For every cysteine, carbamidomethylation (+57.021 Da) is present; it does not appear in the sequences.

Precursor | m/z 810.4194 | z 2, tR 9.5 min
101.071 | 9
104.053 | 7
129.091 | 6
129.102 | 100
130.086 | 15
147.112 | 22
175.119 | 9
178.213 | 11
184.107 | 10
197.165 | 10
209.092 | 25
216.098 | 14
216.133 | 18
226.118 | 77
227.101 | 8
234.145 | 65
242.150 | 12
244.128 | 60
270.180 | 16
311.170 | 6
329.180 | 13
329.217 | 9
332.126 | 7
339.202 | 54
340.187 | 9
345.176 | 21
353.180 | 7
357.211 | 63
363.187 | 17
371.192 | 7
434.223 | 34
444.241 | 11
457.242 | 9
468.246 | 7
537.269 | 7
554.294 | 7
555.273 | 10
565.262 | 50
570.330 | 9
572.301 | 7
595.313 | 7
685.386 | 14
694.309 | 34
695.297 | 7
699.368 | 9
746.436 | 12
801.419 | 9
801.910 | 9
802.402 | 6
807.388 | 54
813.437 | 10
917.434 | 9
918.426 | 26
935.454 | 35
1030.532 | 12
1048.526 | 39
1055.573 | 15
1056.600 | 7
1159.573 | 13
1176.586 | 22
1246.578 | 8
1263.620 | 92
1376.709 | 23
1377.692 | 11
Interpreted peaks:
* 101.071 = Q immonium
* 104.053 = M immonium
* 129.102 = y1-H2O
* 130.086 = y1-NH3
* 147.112 = y1
* 216.098 = int. SQ
* 216.133 = a2
* 226.118 = b2-H2O
* 227.101 = b2-NH3
* 234.145 = y2
* 242.150 = int. QL
* 244.128 = b2
* 311.170 = int. LSQ-H2O
* 329.180 = int. LSQ
* 329.217 = a3
* 332.126 = int. EMA
* 339.202 = b3-H2O
* 340.187 = b3-NH3
* 345.176 = y3-H2O
* 353.180 = int. QLE-H2O
* 357.211 = b3
* 363.187 = y3
* 371.192 = int. QLE
* 434.223 = y4
* 444.241 = b4
* 554.294 = b5-H2O
* 555.273 = b5-NH3
* 565.262 = y5
* 572.301 = b5
* 685.386 = b6
* 694.309 = y6
* 801.419 = parent-H2O++
* 801.910 = parent-NH3++
* 807.388 = y7
* 813.437 = b7
* 917.434 = y8-H2O
* 918.426 = y8-NH3
* 935.454 = y8
* 1048.526 = y9
* 1055.573 = b9
* 1159.573 = y10-NH3
* 1176.586 = y10
* 1263.620 = y11
* 1376.709 = y12
Likeliest peptide: DKLSQLQLEMAESK - 0.99
Chemical formula: C68H118N18O25S | Calculated monoisotopic mass: 1618.8236 Da | Intensity explained: 85% | Cleavages seen: 12 of 13 | Precursor neutral mass: 1618.824 Da

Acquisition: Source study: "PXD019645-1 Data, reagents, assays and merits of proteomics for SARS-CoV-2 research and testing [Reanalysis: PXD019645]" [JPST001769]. Proteins were digested with trypsin. Acquisition was done on Orbitrap Fusion Lumos.